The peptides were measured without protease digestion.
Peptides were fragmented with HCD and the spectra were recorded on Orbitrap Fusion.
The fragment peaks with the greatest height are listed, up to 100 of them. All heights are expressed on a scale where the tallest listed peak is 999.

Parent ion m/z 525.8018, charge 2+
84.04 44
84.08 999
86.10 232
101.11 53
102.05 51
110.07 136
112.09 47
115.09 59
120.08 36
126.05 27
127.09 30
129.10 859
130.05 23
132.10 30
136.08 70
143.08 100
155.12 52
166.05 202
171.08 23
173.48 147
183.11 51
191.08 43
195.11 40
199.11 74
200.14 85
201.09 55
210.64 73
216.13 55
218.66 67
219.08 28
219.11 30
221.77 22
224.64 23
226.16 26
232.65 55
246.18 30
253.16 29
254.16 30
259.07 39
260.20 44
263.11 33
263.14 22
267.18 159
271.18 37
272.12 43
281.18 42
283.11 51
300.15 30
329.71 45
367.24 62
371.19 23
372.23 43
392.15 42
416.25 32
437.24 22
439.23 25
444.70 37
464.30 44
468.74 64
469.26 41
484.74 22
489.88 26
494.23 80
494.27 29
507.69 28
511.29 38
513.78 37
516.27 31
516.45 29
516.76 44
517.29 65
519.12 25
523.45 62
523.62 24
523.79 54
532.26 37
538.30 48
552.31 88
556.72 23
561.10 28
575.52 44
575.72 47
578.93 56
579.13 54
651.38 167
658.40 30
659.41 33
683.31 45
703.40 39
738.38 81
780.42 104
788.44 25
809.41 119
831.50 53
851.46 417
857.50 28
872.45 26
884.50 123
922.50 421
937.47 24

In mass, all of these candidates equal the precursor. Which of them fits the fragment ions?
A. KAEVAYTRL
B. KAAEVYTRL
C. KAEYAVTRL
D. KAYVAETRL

Option B, KAAEVYTRL. Matches among the b and y ions: 5 for A, 8 for B, 4 for C and 4 for D.

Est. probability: 99%
Peak labels:
y1 132.10
y4 552.31
y5 651.38
y6 780.42
y7 851.46
y8 922.50
b2 200.14
b3 271.18
y3-NH3 372.23
b2-NH3 183.11
b3-H2O 253.16
a1 101.11
precursor-NH3++ 517.29
internal-AAE 272.12
internal-AEV 300.15
internal-AAEV 371.19
immonium E-H2O 84.04
immonium K-NH3 84.08
immonium L/I 86.10
immonium E 102.05
immonium R-NH3 112.09
immonium Y 136.08
Probably co-isolated: LPRPPPPEM[Oxidation] (2+, m/z 525.28): y1 166.05, b3 367.24, y3 392.15, b4 464.30, b6 658.40, y6 683.31, b8 884.50